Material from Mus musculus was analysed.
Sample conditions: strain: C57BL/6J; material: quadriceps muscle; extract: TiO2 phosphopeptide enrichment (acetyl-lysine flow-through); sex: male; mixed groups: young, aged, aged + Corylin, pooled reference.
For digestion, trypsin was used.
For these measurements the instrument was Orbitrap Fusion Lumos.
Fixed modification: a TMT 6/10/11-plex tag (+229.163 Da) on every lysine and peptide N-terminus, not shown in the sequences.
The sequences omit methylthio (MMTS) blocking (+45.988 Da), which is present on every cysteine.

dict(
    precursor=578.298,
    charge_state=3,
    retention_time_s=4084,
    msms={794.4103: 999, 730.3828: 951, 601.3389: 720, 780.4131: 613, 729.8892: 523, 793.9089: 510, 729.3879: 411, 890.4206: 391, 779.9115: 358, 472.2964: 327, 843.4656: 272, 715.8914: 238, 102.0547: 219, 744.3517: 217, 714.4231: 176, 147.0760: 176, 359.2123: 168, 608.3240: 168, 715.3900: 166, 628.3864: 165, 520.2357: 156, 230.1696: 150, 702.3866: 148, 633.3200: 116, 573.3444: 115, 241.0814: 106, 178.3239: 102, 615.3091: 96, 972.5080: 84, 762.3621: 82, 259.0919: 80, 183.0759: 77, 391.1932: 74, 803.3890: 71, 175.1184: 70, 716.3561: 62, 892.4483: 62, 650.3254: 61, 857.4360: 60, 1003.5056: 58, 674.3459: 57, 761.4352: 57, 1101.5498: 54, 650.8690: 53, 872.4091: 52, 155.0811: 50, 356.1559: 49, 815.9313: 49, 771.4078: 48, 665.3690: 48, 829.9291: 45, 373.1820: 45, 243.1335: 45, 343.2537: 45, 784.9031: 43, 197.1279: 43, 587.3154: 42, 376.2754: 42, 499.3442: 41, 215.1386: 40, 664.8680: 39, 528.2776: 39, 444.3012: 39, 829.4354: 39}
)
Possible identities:
#1 ELEELSERLEEAG, tentative
#2 ELEEISERLEEAG, tentative
Peak labels, taking the likeliest candidate:
m/z 730.3828: b4+
m/z 601.3389: b3+
m/z 729.8892: b10++ isotope
m/z 793.9089: b11++
m/z 729.3879: b10++
m/z 890.4206: y8+
m/z 472.2964: b2+
m/z 843.4656: b5+
m/z 102.0547: imm. E
m/z 147.0760: y2+
m/z 359.2123: b1+
m/z 608.3240: b8++
m/z 230.1696: intact tag
m/z 702.3866: a4+
m/z 573.3444: a3+
m/z 241.0814: EE-H2O internal
m/z 259.0919: EE internal
m/z 803.3890: y7+
m/z 1003.5056: y9+
m/z 674.3459: y6+
m/z 872.4091: y8-H2O+
m/z 665.3690: b9++ isotope
m/z 373.1820: SER internal
m/z 243.1335: LE internal
m/z 784.9031: b11-H2O++
m/z 215.1386: LE-CO internal
m/z 664.8680: b9++
m/z 528.2776: ERLE internal
m/z 444.3012: a2+